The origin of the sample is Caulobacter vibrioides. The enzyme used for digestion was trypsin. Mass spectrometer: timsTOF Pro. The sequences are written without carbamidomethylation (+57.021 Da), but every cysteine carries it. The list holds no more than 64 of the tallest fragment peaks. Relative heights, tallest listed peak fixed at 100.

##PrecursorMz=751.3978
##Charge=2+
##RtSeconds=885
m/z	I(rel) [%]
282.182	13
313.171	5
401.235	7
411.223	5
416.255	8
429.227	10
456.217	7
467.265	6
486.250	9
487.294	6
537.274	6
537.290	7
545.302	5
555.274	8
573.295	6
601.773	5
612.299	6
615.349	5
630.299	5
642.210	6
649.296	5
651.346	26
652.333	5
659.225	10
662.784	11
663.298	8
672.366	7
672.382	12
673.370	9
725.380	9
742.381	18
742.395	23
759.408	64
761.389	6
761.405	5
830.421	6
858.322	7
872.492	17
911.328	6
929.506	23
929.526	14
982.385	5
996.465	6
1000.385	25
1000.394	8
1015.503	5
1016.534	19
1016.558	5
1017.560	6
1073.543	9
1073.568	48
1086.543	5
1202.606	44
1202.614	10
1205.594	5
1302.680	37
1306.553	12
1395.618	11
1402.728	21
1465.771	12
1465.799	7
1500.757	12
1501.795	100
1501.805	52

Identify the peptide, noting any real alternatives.
VTVEGSGLSGQAGAIR - 0.99

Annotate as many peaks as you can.
416.255 y4 | 487.294 y5 +A | 615.349 y6 +Q | 672.382 y7 +G | 759.408 y8 +S | 872.492 y9 +L | 929.526 y10 +G | 1016.558 y11 +S | 1073.568 y12 +G | 537.290 y12^2+ | 1202.614 y13 +E | 651.346 y14^2+ +V | 1402.728 y15 +T | 429.227 b4 | 486.250 b5 +G | 573.295 b6 +S | 630.299 b7 +G | 830.421 b9 +LS | 1015.503 b11 +GQ | 1086.543 b12 +A | 742.381 y8-NH3 | 282.182 b3-H2O | 411.223 b4-H2O | 555.274 b6-H2O | 612.299 b7-H2O | 725.380 b8-H2O | 742.395 p-H2O^2+ | 1501.795 p | 1017.560 y11 isotope

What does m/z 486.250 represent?
m/z 486.250 is labelled b5, which refers to the first 5 residues (VTVEG), charge 1+.